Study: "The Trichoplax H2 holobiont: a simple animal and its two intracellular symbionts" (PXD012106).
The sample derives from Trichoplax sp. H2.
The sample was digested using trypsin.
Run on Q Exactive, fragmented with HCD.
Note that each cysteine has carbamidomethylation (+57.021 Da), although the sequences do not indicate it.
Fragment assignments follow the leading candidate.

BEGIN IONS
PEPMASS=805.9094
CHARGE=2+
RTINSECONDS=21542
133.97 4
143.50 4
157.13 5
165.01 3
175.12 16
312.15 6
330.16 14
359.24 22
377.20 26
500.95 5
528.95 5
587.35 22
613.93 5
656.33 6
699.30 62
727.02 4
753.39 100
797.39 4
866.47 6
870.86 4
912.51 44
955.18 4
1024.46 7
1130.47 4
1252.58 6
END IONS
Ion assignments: y1 = 175.12, y3 = 359.24, y5 = 587.35, b6 = 699.30, y13-18^2 = 753.39, p-17^2 = 797.39, y8 = 912.51, b9 = 1024.46, b11 = 1252.58
Top hit: SREPNDPIDIDLAR (90%)
Formula: C67H111N21O25
Explained intensity: 73%
Cleavages seen: 4 of 13
Source protein: Uncharacterized protein (TRIADDRAFT_21132, B3RNY6)
Neutral mass: 1609.804 Da
Stretches of unproven order: S1-D6, P7-D9, I10-D11, L12-A13